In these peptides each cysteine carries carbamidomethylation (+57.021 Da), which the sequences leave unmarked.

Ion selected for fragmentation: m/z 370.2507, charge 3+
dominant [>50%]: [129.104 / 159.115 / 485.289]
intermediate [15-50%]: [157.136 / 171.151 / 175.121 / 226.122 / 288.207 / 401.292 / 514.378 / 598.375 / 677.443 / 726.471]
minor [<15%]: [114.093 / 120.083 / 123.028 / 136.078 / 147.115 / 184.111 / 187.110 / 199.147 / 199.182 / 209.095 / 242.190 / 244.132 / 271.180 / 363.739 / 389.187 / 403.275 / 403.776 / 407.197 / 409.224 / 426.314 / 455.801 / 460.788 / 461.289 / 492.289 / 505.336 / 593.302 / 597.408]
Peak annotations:
175.121 y1+ +R
485.289 y4+ +PNV
598.375 y5+ +I
726.471 y6+ +K
363.739 y6++
455.801 y8++ +AI
505.336 y9++ +V
199.147 b2+ +VV
171.151 a2+
242.190 a3+
426.314 int AIKI
Best match: VVAIKIPNVR
Probability: 99%
Alternative assignments: none found
Elemental formula: C51H93N15O12; Error: +15.7 ppm; Matched intensity: 29%; Backbone bonds with an ion: 6 of 9; Source protein: Arginine deiminase (arcA, A0AAW9JM70)
Likely co-fragmented peptide: SVDKYLLIR, 3+, precursor 369.56. Ions: b2+ 187.110, y2+ 288.207, y3+ 401.292, y4+ 514.378, b5+ 593.302, y5+ 677.443

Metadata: Sample details: material: bacterial cells; medium: meat simulation medium; time: exponential growth phase. Proteolysis was carried out with trypsin. Mass spectrometer: Q Exactive HF-X. Fragmentation method: HCD.